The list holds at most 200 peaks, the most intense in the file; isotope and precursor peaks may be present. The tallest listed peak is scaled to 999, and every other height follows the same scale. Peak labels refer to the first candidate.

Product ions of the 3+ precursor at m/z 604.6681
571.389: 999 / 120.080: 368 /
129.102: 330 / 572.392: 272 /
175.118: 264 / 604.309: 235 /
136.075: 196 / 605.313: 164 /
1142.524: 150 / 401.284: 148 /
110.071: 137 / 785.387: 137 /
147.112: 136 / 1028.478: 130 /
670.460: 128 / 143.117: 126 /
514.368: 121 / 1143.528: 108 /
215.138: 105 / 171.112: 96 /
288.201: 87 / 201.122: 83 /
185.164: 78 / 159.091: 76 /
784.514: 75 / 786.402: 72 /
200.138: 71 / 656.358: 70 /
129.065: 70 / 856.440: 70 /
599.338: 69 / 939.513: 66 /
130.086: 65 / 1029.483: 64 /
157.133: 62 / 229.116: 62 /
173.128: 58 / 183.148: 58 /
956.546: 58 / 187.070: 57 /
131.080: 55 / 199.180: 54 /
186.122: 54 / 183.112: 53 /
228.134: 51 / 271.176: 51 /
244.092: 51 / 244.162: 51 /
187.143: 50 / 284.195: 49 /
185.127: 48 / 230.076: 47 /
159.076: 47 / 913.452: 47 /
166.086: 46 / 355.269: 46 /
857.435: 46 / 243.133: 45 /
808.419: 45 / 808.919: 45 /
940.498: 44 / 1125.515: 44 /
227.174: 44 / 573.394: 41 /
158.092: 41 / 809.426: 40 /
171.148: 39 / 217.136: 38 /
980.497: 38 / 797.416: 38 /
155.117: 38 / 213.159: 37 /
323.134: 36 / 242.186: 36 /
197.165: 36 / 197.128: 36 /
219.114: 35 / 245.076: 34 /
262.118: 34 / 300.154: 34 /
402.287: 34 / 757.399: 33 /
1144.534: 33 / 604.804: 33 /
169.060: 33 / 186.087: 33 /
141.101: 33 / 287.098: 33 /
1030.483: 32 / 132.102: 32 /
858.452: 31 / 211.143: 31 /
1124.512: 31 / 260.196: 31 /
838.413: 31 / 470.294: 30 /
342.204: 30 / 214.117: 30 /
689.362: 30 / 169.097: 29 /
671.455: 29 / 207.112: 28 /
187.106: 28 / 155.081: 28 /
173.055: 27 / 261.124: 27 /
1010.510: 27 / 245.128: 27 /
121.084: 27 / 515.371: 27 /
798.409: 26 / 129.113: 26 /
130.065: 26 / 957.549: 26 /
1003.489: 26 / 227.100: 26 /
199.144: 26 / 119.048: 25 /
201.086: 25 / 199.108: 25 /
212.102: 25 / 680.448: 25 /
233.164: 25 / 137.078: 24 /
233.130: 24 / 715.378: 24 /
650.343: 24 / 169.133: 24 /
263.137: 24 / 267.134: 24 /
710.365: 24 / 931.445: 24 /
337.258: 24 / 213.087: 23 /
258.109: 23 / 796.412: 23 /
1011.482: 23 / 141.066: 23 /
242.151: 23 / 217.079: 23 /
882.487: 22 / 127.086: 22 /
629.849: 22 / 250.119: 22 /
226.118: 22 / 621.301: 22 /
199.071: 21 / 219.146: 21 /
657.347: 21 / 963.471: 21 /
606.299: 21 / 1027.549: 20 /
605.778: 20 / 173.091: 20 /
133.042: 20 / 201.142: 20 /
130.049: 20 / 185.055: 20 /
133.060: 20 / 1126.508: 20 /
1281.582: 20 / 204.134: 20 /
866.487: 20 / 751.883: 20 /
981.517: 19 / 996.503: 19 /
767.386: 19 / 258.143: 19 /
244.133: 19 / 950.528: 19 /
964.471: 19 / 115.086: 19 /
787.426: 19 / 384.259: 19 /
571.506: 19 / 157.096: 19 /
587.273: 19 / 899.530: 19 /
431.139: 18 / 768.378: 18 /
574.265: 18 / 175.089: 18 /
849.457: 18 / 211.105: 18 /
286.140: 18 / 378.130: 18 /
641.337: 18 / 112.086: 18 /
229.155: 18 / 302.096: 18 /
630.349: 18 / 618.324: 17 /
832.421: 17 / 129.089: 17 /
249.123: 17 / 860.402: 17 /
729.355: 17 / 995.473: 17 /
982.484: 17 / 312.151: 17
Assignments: y1 +R 175.118; y2 +L 288.201; y3 +L 401.284; y4 +L 514.368; y5 +G 571.389; y6 +V 670.460; y8 +DN 899.530; y9 +G 956.546; y14^2 729.355; b2 +KL 242.186; b3 +L 355.269; b4 +D 470.294; b5 +Q[+0.9840] 599.338; b6 +G 656.358; b8 +EA 856.440; b9 +G 913.452; b10 +D 1028.478; b11 +N 1142.524; b12^2 +V 621.301; y1-NH3 158.092; y2-NH3 271.176; y3-NH3 384.259; y9-NH3 939.513; b3-H2O 337.258; b3-H2O^2 169.133; b7-H2O 767.386; b7-NH3 768.378; b11-H2O 1124.512; b13-NH3 1281.582; internal-AGD 244.092; internal-GEA 258.109; internal-GLL 284.195; internal-GDN 287.098; internal-DQ[+0.9840]G 302.096; internal-DQ[+0.9840]GE 431.139; immonium R-NH3 112.086; immonium R 129.113; y3 M+1 402.287; y4 M+1 515.371; y5 M+1 572.392; y5 M+2 573.394; y9 M+1 957.549; b10 M+1 1029.483; b10 M+2 1030.483; b11 M+1 1143.528; b11 M+2 1144.534
Best hit: KLLDQ[+0.9840]GEAGDNVGLLLR - 0.99
Error: +2.0 ppm
Backbone bonds with an ion: 14 of 16
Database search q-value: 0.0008
Neutral mass: 1810.982 Da
Stretches of unproven order: K1-L2, E7-A8

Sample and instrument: Conditions of this sample: organism: human gut metagenome; material: feces (ex vivo cultured gut microbiota). The peptides come from proteins digested with trypsin. Mass spectrometer: Orbitrap Exploris 480. Fragmentation method: HCD.